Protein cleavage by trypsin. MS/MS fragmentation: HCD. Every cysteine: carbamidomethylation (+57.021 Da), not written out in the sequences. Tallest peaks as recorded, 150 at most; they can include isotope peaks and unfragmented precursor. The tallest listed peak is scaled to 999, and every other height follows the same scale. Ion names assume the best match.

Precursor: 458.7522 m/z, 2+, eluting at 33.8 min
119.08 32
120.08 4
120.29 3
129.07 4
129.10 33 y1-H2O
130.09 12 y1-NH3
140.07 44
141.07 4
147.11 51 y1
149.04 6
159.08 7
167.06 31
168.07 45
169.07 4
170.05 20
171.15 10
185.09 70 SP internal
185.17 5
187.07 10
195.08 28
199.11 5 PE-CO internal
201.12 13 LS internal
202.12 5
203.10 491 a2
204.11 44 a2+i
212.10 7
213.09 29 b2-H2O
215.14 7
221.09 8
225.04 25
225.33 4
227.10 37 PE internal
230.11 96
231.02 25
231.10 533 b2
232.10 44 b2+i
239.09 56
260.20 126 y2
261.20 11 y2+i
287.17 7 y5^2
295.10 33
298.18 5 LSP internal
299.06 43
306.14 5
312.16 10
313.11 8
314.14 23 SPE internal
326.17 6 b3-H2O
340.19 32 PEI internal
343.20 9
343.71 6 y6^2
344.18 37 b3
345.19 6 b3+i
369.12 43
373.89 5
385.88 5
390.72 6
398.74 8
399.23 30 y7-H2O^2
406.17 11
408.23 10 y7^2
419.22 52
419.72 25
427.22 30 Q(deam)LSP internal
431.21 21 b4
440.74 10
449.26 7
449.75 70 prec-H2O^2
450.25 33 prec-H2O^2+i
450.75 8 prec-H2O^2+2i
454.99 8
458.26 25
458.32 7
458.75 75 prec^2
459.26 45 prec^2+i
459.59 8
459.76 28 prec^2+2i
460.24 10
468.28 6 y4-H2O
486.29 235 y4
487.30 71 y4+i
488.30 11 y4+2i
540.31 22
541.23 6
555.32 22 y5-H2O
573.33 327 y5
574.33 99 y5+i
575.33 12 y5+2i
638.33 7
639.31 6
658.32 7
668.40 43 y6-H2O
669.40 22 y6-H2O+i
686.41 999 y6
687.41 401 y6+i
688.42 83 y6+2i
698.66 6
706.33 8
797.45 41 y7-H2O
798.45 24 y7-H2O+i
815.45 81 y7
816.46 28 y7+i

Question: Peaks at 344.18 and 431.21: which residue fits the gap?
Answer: The distance between the peaks is 87.03, which fits the residue mass of serine (S), 87.03.

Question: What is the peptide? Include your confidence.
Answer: TQ(deam)LSPEIK (0.99)

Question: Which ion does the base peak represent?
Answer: Identity of m/z 686.41: y6 - the last 6 residues (LSPEIK), charge 1+.

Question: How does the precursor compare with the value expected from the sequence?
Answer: The calculated m/z is 458.7529, so the error is -1.6 ppm.

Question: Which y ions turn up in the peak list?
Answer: y1, y2, y4, y5, y6 and y7.

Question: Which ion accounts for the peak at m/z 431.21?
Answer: m/z: 431.21 | Ion: b4 | Description: the first 4 residues (TQLS), charge 1+